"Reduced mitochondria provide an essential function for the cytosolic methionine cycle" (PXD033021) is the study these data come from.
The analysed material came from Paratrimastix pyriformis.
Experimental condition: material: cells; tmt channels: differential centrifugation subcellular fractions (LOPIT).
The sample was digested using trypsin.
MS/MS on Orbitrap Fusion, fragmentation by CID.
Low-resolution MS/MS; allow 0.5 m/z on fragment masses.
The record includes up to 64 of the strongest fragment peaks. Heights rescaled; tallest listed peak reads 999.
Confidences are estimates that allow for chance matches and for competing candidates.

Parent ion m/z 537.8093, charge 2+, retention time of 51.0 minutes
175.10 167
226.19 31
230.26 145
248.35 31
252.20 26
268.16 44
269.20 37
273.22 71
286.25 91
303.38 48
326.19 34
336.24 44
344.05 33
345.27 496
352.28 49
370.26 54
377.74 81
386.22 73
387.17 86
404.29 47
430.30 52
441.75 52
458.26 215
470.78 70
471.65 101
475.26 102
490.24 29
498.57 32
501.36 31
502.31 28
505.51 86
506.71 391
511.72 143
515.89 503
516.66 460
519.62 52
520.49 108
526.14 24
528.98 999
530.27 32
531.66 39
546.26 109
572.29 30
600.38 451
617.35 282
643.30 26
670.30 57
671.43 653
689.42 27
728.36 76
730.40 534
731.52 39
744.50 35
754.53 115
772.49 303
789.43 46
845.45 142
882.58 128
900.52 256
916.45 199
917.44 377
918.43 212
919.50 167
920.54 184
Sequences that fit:
#1 [+229.1629]-DLAAATQR, 99%
Formula: C42[13C]4H80N13[15N]O15
Calculated mass: 1073.6032 Da
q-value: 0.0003
Taxon: Paratrimastix pyriformis
Order taken from the database: none
Fragment matches:
* 175.10 = y1
* 404.29 = y3
* 475.26 = y4
* 546.26 = y5
* 617.35 = y6
* 730.40 = y7
* 345.27 = b1
* 458.26 = b2
* 600.38 = b4
* 671.43 = b5
* 772.49 = b6
* 900.52 = b7
* 286.25 = y2-NH3
* 386.22 = y3-H2O
* 387.17 = y3-NH3
* 754.53 = b6-H2O
* 882.58 = b7-H2O
* 430.30 = a2
* 501.36 = a3
* 744.50 = a6
* 528.98 = precursor-H2O++
* 731.52 = y7 M+1